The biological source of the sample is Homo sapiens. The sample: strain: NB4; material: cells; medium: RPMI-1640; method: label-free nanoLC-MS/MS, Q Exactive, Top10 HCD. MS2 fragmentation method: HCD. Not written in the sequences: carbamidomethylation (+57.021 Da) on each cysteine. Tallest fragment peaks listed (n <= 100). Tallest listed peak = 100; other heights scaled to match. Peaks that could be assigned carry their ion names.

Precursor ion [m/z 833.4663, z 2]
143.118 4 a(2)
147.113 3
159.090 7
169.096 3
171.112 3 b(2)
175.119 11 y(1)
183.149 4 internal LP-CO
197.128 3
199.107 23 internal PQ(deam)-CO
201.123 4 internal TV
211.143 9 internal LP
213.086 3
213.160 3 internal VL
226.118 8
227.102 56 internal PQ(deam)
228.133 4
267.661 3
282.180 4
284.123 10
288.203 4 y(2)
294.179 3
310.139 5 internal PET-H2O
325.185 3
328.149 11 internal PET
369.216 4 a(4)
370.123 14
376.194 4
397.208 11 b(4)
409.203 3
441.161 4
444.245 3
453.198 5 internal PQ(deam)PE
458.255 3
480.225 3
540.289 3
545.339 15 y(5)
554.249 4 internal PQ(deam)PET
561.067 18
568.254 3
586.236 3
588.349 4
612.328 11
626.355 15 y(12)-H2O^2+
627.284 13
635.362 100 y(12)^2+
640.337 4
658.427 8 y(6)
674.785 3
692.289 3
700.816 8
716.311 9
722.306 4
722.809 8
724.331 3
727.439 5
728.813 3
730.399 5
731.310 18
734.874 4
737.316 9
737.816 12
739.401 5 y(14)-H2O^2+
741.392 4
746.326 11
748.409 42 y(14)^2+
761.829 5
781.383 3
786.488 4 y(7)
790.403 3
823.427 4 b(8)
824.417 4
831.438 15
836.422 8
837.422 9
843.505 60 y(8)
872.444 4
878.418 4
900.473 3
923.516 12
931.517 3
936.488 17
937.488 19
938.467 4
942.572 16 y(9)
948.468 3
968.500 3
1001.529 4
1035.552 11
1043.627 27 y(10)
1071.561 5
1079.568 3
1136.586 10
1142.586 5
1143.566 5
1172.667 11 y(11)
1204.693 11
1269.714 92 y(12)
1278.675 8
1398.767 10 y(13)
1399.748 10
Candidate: GLPQ(deam)PETVGQLGTVLR [99%]
Explained intensity: 56%; Protein: Myeloperoxidase (MPO, P05164); Residues: 607-622; Precursor neutral mass: 1664.918 Da; Residues the ladder does not order: G1-L2, G12-V14